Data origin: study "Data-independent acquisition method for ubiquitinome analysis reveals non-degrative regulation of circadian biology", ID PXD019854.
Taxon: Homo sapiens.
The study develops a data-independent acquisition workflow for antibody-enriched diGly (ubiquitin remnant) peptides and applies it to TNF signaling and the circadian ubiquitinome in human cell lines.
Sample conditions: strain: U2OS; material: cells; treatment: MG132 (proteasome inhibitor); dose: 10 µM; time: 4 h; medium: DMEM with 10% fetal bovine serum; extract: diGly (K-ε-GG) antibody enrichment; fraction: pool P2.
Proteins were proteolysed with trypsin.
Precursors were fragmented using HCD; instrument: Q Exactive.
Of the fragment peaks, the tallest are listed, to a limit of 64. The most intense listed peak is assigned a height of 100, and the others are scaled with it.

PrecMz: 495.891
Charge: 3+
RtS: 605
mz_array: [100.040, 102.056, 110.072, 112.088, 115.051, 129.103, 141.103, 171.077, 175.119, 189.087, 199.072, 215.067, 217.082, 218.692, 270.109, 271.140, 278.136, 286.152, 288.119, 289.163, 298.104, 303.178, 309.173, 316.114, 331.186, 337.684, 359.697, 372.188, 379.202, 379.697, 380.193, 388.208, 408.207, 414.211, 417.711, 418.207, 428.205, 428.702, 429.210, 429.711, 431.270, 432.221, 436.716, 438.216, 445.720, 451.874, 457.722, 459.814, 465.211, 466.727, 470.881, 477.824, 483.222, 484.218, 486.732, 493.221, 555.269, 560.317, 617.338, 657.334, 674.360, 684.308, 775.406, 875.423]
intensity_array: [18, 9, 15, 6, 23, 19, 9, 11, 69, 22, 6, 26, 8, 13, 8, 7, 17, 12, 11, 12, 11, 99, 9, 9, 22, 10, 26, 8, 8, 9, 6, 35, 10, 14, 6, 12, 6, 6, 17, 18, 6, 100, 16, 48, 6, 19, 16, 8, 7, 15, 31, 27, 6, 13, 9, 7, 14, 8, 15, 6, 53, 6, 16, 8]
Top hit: EEK[GG]ETAEHENR - 99%
Modifications: a diglycine remnant of ubiquitin on K3 | Protein: Equilibrative nucleobase transporter 1 (SLC43A3, Q8NBI5) | Location: 234-244
Labelled peaks: {"175.119": "y1", "289.163": "y2", "418.207": "y3", "555.269": "y4", "278.136": "y4 2+", "684.308": "y5", "428.702": "y7 2+", "493.221": "y8 2+", "484.218": "y8-H2O 2+", "483.222": "b3-H2O", "102.056": "a1", "110.072": "imm. H", "112.088": "imm. R-NH3"}